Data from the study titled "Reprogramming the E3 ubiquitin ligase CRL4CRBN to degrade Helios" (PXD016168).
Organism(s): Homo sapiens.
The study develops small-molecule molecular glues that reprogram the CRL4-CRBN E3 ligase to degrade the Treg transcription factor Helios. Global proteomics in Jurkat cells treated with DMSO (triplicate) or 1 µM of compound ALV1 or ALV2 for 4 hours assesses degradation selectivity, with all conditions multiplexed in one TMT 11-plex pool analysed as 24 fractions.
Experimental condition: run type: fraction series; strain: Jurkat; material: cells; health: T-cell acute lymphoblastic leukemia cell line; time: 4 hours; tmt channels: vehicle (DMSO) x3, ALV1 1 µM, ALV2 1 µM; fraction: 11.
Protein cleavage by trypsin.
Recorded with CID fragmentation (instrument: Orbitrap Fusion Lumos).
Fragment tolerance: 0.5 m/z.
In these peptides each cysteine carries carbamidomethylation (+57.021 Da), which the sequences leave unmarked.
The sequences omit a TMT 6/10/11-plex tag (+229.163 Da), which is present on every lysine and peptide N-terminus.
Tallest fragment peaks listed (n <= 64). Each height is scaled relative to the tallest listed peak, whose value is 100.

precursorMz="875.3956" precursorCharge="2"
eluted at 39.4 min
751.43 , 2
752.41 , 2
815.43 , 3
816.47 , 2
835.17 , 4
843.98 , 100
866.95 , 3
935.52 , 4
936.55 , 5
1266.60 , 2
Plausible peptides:
1) TMVCVDNSEYM[+15.9949]R (0.60)
Precursor neutral mass: 1748.777 Da
Interpreted peaks: 815.43 [y6] | 935.52 [b6]